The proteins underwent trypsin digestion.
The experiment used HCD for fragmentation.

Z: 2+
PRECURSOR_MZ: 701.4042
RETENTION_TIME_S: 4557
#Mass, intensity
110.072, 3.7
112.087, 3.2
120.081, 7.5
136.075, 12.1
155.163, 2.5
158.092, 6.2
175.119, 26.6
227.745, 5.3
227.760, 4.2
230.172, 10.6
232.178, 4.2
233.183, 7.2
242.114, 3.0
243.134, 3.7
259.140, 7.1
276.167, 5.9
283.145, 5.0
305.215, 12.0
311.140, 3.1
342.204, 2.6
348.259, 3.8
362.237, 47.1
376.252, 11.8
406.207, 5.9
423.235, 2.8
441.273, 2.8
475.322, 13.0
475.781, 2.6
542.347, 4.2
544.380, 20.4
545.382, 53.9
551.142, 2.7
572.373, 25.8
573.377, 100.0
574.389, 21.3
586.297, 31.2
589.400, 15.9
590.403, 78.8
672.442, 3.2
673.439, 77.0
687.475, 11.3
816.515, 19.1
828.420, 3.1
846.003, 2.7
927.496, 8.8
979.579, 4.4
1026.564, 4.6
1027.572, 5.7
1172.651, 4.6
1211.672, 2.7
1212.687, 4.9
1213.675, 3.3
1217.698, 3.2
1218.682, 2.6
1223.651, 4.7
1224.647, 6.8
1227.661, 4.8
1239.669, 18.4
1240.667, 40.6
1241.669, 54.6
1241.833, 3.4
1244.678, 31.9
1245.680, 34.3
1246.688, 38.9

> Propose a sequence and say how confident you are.
[TMTpro]-AVVLEYFTR
Estimated probability: 99%

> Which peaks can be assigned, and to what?
112.087 (immonium R-17) | 120.081 (immonium F) | 136.075 (immonium Y) | 158.092 (y1-17) | 175.119 (y1) | 259.140 (y2-17) | 276.167 (y2) | 305.215 (intact tag) | 342.204 (int(VLE)) | 348.259 (a1) | 376.252 (b1) | 406.207 (y3-17) | 423.235 (y3) | 441.273 (int(VVLE)) | 475.322 (b2) | 574.389 (b3) | 586.297 (y4) | 687.475 (b4) | 816.515 (b5) | 828.420 (y6) | 927.496 (y7) | 979.579 (b6) | 1026.564 (y8) | 1027.572 (y8 13C)

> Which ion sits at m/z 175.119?
Peak m/z 175.119 -> y1: the last residue (R), charge 1+.